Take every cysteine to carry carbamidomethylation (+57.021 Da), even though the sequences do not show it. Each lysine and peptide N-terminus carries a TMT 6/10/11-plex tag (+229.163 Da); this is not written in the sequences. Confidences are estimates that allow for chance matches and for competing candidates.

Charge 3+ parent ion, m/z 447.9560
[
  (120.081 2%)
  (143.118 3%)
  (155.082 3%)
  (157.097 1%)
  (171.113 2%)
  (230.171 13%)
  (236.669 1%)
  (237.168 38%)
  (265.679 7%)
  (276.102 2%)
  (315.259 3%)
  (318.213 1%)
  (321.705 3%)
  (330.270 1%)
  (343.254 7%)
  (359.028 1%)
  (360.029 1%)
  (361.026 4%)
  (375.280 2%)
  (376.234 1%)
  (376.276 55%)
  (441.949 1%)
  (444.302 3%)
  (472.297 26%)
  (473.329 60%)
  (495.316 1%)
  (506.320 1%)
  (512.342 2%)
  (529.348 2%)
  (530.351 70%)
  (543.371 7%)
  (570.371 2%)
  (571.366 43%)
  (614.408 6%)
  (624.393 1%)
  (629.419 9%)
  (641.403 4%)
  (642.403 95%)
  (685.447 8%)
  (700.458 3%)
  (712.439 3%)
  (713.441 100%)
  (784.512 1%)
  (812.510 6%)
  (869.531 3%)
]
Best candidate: IEVAAVGPK
P(correct): 0.99
Competing matches: none found
Theoretical neutral mass: 1340.8433 Da | Mass error: +2.1 ppm | Matched intensity: 95% | Species: Chlamydomonas reinhardtii | Neutral mass: 1340.846 Da | Order taken from the database: none
Peak labels: b5 at 713.441, b4 at 642.403, y3 at 530.351, y2 at 473.329, y1 at 376.276, b3 at 571.366, y2++ at 237.168, b2 at 472.297, tag ion at 230.171, y4 at 629.419, a5 at 685.447, a3 at 543.371, b1 at 343.254, y3++ at 265.679, b6 at 812.510, a4 at 614.408, a1 at 315.259, b7 at 869.531, a2 at 444.302, int GP at 155.082, y5 at 700.458, int VA-CO at 143.118, y3-H2O at 512.342, int VA at 171.113, a6 at 784.512, int VG at 157.097, b4-H2O at 624.393, precursor-H2O+++ at 441.949

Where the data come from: The analysed material came from Chlamydomonas reinhardtii. The protein sample was treated with trypsin for digestion. Peptides were fragmented with HCD and the spectra were recorded on Orbitrap Fusion.